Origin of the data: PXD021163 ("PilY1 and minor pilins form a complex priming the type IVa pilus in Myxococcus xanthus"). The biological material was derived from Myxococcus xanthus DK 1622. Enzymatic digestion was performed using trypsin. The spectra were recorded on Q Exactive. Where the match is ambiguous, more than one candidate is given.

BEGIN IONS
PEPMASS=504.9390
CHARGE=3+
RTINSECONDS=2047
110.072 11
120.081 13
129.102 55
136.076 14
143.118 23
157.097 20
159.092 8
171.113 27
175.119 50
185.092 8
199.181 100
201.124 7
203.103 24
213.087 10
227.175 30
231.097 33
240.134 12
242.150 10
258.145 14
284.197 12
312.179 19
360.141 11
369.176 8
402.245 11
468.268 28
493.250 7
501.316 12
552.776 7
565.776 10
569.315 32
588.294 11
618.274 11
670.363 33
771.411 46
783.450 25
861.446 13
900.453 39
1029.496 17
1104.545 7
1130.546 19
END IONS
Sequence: ILGVTEETTTGVHR
Match confidence: almost certain, 99%
Modifications: none | Calculated monoisotopic mass: 1511.7944 Da | Error: +0.5 ppm | Backbone bonds with an ion: 11 of 13 | Protein match: Adenosylhomocysteinase (ahcY, Q1CY84) | Location: 195-208 | Species: Myxococcus xanthus
Fragment matches:
110.072 imm. H
129.102 internal-GV-CO
143.118 internal-LG-CO
157.097 internal-GV
171.113 internal-LG
175.119 y1
185.092 internal-TT-H2O
199.181 a2
201.124 internal-VT
203.103 internal-TT
213.087 internal-TE-H2O
227.175 b2
231.097 internal-TE
240.134 internal-GVT-H2O
258.145 internal-GVT
284.197 b3
312.179 y2
360.141 internal-TEE
468.268 y4
565.776 y10(2+)
569.315 y5
670.363 y6
771.411 y7
900.453 y8
1029.496 y9
1130.546 y10